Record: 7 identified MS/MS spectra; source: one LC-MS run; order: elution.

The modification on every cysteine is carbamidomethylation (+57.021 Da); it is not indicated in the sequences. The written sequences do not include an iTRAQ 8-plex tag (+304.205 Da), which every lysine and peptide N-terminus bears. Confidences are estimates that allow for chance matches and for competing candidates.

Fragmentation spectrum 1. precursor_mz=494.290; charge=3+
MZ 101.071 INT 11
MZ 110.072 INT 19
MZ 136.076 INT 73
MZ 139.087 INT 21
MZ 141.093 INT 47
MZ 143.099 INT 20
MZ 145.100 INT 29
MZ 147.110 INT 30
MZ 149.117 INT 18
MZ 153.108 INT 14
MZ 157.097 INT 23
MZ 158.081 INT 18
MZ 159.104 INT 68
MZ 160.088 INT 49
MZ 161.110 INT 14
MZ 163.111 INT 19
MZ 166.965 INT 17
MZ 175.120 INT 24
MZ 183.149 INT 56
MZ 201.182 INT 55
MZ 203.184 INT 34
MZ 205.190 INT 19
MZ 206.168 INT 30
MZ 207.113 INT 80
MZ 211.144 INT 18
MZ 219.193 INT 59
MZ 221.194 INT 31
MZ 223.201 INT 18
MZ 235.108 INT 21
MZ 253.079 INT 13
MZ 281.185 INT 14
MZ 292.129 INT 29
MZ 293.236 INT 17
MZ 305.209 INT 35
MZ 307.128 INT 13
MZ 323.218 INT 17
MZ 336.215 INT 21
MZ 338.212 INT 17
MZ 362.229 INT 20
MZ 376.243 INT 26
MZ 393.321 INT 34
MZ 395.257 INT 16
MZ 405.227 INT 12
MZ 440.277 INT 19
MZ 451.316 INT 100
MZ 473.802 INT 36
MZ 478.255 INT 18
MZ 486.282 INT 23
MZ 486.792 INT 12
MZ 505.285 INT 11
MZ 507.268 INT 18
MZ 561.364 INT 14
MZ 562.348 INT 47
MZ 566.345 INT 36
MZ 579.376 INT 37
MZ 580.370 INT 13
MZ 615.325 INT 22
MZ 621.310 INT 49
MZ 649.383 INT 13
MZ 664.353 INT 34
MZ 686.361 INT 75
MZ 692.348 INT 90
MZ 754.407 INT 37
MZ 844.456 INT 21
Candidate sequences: {"SDGGAPIQK": "99%"}
Mods: only the fixed ones | Bonds covered: 5 of 8
Fragment assignments: 101.071 is imm(Q) | 305.209 is whole tag | 395.257 is y4^2 | 451.316 is y1 | 507.268 is b2 | 561.364 is y2-H2O | 562.348 is y2-NH3 | 579.376 is y2 | 621.310 is b4 | 664.353 is a5 | 692.348 is b5

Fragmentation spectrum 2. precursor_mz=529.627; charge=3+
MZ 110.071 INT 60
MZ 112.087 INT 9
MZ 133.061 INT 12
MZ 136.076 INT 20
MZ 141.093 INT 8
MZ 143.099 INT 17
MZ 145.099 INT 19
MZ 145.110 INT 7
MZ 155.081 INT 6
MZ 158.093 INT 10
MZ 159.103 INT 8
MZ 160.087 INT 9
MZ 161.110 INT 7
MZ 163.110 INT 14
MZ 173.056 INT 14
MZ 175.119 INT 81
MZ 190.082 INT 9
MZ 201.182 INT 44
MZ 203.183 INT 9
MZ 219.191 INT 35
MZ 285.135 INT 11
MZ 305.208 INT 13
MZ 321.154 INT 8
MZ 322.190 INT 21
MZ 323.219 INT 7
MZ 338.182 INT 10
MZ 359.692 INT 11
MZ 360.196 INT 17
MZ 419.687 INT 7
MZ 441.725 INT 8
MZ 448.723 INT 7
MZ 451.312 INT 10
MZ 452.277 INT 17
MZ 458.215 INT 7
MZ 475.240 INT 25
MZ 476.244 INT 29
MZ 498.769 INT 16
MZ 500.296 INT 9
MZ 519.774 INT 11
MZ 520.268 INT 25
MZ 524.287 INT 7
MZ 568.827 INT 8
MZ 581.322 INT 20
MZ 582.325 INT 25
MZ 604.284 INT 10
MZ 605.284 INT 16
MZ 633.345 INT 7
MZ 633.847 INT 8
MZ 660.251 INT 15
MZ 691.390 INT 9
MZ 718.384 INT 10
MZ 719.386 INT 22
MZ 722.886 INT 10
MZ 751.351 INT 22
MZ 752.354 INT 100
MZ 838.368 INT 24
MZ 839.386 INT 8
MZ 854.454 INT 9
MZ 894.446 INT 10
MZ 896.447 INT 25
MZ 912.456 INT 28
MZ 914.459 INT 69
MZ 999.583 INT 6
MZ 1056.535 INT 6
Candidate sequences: {"ARPEIQHEFR": "85%"}
Mods: only the fixed ones | Bonds covered: 4 of 9
Fragment assignments: 110.071 is imm(H) | 112.087 is imm(R-NH3) | 158.093 is y1-NH3 | 175.119 is y1 | 322.190 is y2 | 500.296 is b6^2 | 568.827 is b7^2 | 633.345 is b8^2 | 633.847 is b8^2 isotope | 999.583 is b6

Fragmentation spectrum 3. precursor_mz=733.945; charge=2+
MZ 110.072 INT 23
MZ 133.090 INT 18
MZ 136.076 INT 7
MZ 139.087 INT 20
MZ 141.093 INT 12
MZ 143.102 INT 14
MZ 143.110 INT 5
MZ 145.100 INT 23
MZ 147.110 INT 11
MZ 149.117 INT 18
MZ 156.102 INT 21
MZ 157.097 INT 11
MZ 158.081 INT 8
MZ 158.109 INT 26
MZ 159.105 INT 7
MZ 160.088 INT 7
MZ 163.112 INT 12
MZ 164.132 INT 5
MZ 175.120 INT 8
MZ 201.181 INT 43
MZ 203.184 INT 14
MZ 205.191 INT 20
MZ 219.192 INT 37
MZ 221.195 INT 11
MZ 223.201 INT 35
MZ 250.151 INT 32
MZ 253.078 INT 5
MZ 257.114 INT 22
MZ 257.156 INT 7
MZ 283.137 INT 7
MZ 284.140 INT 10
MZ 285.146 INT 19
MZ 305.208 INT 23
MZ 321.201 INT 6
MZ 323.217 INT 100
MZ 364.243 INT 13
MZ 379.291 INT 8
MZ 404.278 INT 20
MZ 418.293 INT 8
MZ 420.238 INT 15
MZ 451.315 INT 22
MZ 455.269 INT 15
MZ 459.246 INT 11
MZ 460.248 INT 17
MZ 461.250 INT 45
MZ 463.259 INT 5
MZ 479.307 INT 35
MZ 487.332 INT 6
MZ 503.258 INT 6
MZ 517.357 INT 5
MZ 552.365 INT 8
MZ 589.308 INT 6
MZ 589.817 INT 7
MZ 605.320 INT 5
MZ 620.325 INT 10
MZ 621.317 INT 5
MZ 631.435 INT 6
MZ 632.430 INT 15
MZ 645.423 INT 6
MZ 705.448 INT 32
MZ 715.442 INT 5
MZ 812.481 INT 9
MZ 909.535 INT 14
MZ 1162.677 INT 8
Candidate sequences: {"DQGLNLAK": "90%"}
Mods: only the fixed ones | Bonds covered: 3 of 7
Fragment assignments: 420.238 is b1 | 451.315 is y1 | 605.320 is b3

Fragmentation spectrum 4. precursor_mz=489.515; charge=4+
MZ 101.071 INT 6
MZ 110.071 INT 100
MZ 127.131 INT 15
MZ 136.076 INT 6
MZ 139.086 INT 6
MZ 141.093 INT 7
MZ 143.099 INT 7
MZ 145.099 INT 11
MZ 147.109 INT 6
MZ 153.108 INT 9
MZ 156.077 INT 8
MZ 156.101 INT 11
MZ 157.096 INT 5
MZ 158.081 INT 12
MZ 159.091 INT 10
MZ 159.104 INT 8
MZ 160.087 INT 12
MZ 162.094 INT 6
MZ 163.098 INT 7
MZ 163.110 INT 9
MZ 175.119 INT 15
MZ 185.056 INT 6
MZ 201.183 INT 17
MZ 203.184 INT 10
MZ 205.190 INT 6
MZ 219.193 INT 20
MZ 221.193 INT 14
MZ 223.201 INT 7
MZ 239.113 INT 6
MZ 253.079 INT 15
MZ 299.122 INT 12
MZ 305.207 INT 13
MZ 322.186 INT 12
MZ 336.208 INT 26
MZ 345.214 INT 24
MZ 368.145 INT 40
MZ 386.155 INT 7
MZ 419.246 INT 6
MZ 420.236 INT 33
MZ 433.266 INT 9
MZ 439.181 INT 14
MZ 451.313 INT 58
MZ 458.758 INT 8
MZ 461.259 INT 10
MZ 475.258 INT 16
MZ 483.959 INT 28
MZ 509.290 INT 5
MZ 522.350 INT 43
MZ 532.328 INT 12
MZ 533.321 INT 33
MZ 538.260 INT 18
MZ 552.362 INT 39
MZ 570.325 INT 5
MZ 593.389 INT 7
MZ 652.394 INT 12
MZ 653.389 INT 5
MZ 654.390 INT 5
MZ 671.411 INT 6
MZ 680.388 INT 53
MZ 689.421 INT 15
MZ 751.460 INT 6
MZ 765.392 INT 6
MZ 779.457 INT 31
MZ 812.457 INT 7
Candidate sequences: {"QHIEHLQNISEFR": "99%"}
Mods: only the fixed ones | Bonds covered: 8 of 12
Fragment assignments: 101.071 is imm(Q) | 110.071 is imm(H) | 175.119 is y1 | 322.186 is y2 | 433.266 is b1 | 475.258 is b5^2 | 538.260 is y4 | 570.325 is b2 | 765.392 is y6 | 812.457 is b4

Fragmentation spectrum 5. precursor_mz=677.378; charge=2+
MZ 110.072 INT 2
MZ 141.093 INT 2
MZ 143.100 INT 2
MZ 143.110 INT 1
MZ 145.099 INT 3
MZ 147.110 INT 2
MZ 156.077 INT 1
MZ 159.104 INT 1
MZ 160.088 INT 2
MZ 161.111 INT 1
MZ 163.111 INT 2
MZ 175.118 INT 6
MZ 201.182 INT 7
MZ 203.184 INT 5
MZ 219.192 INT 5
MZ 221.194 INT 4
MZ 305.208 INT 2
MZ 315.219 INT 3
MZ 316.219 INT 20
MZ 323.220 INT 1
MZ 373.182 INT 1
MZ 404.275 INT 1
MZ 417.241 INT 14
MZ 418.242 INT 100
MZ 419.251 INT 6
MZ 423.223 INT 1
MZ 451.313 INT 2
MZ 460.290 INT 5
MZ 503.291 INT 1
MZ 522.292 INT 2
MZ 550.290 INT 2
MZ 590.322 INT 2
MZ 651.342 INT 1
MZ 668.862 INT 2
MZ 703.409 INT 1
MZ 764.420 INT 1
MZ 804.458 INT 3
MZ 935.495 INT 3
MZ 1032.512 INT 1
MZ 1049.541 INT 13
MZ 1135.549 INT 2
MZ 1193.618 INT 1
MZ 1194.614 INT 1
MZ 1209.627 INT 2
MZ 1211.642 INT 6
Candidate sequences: {"NMTISLQSR": "90%"}
Mods: only the fixed ones | Bonds covered: 6 of 8
Fragment assignments: 175.118 is y1 | 373.182 is y3-NH3 | 419.251 is b1 | 503.291 is y4 | 522.292 is a2 | 550.290 is b2 | 590.322 is y5 | 651.342 is b3 | 668.862 is precursor-NH3^2 | 703.409 is y6 | 764.420 is b4 | 804.458 is y7 | 935.495 is y8

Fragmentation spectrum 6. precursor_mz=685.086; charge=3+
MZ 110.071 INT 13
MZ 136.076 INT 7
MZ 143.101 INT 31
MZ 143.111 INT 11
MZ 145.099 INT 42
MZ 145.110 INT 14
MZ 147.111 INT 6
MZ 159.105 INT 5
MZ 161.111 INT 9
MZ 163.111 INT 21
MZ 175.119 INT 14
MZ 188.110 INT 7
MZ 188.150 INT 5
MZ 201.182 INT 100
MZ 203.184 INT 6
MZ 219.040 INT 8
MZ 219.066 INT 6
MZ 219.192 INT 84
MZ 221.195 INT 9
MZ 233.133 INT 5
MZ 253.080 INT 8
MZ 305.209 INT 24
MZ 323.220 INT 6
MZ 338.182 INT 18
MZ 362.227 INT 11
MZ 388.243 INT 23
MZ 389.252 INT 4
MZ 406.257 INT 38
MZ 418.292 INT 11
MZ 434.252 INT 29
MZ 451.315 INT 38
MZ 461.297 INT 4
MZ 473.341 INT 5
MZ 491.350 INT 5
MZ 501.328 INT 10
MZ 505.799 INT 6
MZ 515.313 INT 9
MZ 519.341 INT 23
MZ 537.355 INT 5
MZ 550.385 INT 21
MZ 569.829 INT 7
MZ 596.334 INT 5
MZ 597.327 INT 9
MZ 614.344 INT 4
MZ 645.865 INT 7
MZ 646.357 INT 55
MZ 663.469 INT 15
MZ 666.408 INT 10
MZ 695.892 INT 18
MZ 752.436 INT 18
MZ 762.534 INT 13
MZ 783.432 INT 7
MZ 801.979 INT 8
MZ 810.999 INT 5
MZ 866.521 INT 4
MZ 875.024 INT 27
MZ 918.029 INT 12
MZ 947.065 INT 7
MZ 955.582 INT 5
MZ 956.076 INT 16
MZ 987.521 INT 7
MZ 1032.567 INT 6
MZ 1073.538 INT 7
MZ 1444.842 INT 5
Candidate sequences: {"EYKFDVLVK": "99%"}
Mods: only the fixed ones | Bonds covered: 7 of 8
Fragment assignments: 136.076 is imm(Y) | 305.209 is whole tag | 406.257 is a1 | 434.252 is b1 | 451.315 is y1 | 515.313 is b3^2 | 550.385 is y2 | 597.327 is b2 | 646.357 is b5^2 | 663.469 is y3 | 695.892 is b6^2 | 752.436 is b7^2 | 762.534 is y4 | 801.979 is b8^2

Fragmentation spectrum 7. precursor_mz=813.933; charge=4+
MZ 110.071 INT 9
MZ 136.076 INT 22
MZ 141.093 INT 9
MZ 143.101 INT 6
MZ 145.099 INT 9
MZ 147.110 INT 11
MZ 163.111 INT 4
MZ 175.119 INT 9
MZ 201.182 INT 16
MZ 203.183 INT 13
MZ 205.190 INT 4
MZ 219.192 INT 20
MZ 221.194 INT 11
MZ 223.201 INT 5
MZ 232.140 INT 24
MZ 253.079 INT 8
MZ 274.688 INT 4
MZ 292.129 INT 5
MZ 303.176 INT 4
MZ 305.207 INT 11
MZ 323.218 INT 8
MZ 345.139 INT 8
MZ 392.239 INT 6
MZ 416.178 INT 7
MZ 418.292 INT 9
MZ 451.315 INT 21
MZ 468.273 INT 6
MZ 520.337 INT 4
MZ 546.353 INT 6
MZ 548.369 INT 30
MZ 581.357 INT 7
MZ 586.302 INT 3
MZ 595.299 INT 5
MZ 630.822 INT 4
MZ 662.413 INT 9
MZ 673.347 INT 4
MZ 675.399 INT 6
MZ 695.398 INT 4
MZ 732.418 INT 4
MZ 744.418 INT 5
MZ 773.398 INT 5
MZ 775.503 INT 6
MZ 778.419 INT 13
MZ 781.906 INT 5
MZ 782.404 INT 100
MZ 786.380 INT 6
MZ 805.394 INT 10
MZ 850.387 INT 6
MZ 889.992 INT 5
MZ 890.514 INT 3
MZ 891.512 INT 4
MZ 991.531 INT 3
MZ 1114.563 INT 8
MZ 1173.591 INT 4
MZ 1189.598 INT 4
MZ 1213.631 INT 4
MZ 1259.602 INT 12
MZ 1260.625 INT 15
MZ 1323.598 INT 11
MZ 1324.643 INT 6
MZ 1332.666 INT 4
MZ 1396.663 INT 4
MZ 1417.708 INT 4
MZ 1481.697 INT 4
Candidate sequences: {"YIYTAGEAVDSPYKFEGTNSK": "90%"}
Mods: only the fixed ones | Bonds covered: 6 of 20
Fragment assignments: 136.076 is imm(Y) | 451.315 is y1 | 468.273 is b1 | 520.337 is y2-H2O | 581.357 is b2 | 744.418 is b3 | 889.992 is y10^2 | 1173.591 is b8

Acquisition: Organism: Penaeus vannamei. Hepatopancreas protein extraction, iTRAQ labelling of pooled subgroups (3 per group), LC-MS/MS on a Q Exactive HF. Sample conditions: material: hepatopancreas; treatment: white spot syndrome virus infection; time: 12 h post infection. Proteins were subjected to digestion with trypsin. Analysis was carried out on Q Exactive HF.